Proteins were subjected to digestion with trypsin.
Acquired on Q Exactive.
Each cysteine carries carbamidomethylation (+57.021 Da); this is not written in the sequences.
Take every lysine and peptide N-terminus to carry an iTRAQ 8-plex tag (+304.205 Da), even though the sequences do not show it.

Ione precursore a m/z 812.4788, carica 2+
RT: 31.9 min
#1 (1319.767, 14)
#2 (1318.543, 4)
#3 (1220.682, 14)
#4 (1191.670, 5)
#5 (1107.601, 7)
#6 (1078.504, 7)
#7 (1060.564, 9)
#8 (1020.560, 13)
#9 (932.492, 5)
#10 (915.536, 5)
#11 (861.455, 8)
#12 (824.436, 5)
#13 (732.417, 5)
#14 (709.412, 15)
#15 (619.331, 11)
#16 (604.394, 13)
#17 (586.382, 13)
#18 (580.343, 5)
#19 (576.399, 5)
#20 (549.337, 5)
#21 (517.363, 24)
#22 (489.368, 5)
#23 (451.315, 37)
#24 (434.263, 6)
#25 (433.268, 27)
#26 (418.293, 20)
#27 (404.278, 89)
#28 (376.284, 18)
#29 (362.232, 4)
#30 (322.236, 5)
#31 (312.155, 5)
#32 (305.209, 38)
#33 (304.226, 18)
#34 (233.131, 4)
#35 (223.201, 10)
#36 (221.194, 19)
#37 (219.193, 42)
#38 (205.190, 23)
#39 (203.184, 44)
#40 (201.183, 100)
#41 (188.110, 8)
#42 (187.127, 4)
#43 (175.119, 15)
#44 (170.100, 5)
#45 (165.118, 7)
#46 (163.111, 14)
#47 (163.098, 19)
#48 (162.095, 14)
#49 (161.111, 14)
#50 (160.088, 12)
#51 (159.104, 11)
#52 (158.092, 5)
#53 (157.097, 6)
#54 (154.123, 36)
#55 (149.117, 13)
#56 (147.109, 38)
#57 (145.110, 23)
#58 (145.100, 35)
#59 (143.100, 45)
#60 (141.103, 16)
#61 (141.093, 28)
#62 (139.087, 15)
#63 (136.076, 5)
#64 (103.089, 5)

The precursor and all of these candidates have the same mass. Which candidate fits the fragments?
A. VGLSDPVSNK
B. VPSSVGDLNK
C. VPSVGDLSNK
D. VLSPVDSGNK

Select D (VLSPVDSGNK). b and y ions matched: 3 for A, 3 for B, 3 for C and 10 for D.

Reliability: 99%
Fragment assignments:
y_1: 451.32
y_4: 709.41
y_5: 824.44
y_7: 1020.56
y_8: 1107.60
y_9: 1220.68
b_1: 404.28
b_2: 517.36
b_3: 604.39
b_6: 915.54
b_3-18: 586.38
a_1: 376.28
a_2: 489.37
a_3: 576.40
int. PVD: 312.16
whole tag: 305.21